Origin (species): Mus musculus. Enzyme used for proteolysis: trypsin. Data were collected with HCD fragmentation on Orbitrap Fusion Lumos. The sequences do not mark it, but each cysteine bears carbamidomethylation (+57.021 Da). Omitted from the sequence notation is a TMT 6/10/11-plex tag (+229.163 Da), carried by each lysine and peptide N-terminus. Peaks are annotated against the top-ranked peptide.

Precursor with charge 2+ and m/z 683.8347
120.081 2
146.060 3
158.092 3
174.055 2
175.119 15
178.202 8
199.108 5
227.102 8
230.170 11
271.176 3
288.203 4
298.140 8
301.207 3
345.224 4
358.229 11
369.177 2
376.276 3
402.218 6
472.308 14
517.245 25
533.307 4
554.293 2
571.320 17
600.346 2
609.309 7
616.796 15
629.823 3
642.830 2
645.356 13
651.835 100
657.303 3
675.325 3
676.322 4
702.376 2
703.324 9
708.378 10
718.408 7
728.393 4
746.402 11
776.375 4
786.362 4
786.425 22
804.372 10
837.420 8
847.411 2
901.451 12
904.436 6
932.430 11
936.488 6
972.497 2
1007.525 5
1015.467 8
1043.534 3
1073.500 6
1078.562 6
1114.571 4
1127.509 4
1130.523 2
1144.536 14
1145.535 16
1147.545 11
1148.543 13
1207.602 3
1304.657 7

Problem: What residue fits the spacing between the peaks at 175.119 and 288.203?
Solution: A residue mass of 113.084, that of leucine or isoleucine (L/I), matches the observed gap of 113.084.

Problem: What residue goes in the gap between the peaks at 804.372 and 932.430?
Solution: The step is 128.058; glutamine (Q) has residue mass 128.059 and matches it.

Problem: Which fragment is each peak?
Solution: 175.119 [y1], 288.203 [y2], 402.218 [b2], 517.245 [b3], 703.324 [b4], 804.372 [b5], 932.430 [b6], 158.092 [y1-NH3], 271.176 [y2-NH3], 600.346 [y5-CH4SO], 786.425 [y6-CH4SO], 901.451 [y7-CH4SO], 786.362 [b5-H2O], 1015.467 [b7-CH4SO], 776.375 [a5], 904.436 [a6], 651.835 [parent-CH4SO++], 675.325 [parent-NH3++], 230.170 [whole tag]

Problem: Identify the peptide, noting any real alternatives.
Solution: GDDWTQM[Oxidation]LR
Est. probability: 99%

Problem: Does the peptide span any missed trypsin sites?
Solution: No missed cleavages.

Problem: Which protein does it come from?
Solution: Threonine synthase-like 2 (Thnsl2, Q80W22), residues 456 to 464.

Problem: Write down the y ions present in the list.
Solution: y1 and y2.